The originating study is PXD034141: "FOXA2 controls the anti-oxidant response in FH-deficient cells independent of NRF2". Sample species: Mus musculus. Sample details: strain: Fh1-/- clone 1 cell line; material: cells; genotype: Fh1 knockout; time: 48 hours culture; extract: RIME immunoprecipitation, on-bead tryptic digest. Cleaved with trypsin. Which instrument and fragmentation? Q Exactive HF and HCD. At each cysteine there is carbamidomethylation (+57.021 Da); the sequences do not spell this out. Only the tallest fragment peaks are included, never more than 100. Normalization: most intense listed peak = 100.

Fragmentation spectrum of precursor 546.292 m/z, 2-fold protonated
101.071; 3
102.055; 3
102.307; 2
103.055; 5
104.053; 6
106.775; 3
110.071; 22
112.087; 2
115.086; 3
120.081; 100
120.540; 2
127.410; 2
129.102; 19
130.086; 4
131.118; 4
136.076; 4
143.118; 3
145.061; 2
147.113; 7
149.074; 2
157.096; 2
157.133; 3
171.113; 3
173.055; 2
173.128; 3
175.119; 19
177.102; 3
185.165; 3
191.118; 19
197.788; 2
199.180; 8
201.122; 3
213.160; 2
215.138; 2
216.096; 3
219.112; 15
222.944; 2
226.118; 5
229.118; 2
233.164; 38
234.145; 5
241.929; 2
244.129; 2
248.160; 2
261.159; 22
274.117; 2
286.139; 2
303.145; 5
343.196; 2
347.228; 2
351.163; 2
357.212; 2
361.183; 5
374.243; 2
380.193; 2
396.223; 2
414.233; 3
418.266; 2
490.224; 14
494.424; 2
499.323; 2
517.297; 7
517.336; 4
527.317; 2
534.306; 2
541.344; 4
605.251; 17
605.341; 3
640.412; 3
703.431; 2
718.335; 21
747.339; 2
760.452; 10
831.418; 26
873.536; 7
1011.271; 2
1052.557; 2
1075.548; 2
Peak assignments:
y_1 175.119
y_3 361.183
y_4 490.224
y_5 605.251
y_6 718.335
y_7 831.418
b_2 261.159
b_3 374.243
a_2 233.164
ID-CO internal 201.122
ID internal 229.118
immonium E 102.055
immonium R-NH3 112.087
immonium F 120.081
Possible peptides:
- FLIIDEADR, confident, 99%
PTMs: none
Elemental formula: C49H78N12O16
Explained intensity: 51%
Bond coverage: 6 of 8
Organism: Mus musculus
Order not shown by the fragments: F1-L2, A7-D8
Another precursor seems to contribute: FALGSVVAVTK [z=2] - y_1 147.113, b_2 219.112, y_2 248.160, y_3 347.228, y_4 418.266, y_5 517.336, y_7 703.431, y_8 760.452, y_9 873.536